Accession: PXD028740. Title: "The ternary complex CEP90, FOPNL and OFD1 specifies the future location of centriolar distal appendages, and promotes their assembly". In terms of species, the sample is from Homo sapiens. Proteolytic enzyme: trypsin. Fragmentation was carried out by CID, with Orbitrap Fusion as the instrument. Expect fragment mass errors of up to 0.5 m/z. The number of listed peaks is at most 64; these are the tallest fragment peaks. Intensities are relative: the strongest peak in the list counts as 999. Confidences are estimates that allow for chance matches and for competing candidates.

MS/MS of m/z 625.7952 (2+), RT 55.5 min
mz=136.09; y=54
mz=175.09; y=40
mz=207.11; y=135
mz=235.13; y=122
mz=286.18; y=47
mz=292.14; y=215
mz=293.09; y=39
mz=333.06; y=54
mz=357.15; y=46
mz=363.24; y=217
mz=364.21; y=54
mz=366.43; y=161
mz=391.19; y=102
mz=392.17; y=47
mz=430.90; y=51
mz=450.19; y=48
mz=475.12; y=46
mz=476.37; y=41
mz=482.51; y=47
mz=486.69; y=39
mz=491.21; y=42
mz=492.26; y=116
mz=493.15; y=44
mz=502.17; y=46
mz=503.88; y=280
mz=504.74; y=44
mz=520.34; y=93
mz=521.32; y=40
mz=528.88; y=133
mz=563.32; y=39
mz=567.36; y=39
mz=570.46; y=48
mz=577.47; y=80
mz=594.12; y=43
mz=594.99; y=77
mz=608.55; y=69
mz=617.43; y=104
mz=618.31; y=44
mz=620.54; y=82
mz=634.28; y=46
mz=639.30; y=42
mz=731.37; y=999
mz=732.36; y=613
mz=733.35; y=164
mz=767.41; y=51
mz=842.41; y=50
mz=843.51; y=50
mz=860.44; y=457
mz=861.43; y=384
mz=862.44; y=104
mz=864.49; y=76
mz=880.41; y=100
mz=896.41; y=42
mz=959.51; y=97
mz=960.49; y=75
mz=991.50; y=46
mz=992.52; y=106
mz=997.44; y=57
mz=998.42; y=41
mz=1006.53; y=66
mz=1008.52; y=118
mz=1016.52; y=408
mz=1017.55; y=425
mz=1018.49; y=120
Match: AYGVEPALC[+57.0215]DR
Probability correct: 99%
Could also be: none close
Mods: carbamidomethylation on C9; Elemental formula: C53H83N15O18S; Calculated mass: 1249.5761 Da; Precursor mass error: -0.2 ppm; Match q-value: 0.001; Measured neutral mass: 1249.576 Da; Residues the ladder does not order: A1-Y2, C9-D10
Identified fragments:
mz=136.09; y=54; label=imm. Y
mz=175.09; y=40; label=y1
mz=207.11; y=135; label=a2
mz=235.13; y=122; label=b2
mz=286.18; y=47; label=unknown
mz=292.14; y=215; label=b3
mz=293.09; y=39; label=unknown
mz=333.06; y=54; label=unknown
mz=357.15; y=46; label=unknown
mz=363.24; y=217; label=a4
mz=364.21; y=54; label=unknown
mz=366.43; y=161; label=y6 2+
mz=391.19; y=102; label=b4
mz=392.17; y=47; label=unknown
mz=430.90; y=51; label=y7 2+
mz=450.19; y=48; label=y3
mz=475.12; y=46; label=unknown
mz=476.37; y=41; label=unknown
mz=482.51; y=47; label=unknown
mz=486.69; y=39; label=unknown
mz=491.21; y=42; label=unknown
mz=492.26; y=116; label=a5
mz=493.15; y=44; label=unknown
mz=502.17; y=46; label=b5-H2O
mz=503.88; y=280; label=unknown
mz=504.74; y=44; label=unknown
mz=520.34; y=93; label=b5
mz=521.32; y=40; label=b5 13C
mz=528.88; y=133; label=unknown
mz=563.32; y=39; label=y4
mz=567.36; y=39; label=unknown
mz=570.46; y=48; label=unknown
mz=577.47; y=80; label=unknown
mz=594.12; y=43; label=unknown
mz=594.99; y=77; label=unknown
mz=608.55; y=69; label=unknown
mz=617.43; y=104; label=unknown
mz=618.31; y=44; label=unknown
mz=620.54; y=82; label=unknown
mz=634.28; y=46; label=y5
mz=639.30; y=42; label=unknown
mz=731.37; y=999; label=y6
mz=732.36; y=613; label=y6 13C
mz=733.35; y=164; label=unknown
mz=767.41; y=51; label=unknown
mz=842.41; y=50; label=y7-H2O
mz=843.51; y=50; label=unknown
mz=860.44; y=457; label=y7
mz=861.43; y=384; label=unknown
mz=862.44; y=104; label=unknown
mz=864.49; y=76; label=unknown
mz=880.41; y=100; label=unknown
mz=896.41; y=42; label=unknown
mz=959.51; y=97; label=y8
mz=960.49; y=75; label=y8 13C
mz=991.50; y=46; label=unknown
mz=992.52; y=106; label=unknown
mz=997.44; y=57; label=unknown
mz=998.42; y=41; label=unknown
mz=1006.53; y=66; label=unknown
mz=1008.52; y=118; label=unknown
mz=1016.52; y=408; label=y9
mz=1017.55; y=425; label=unknown
mz=1018.49; y=120; label=unknown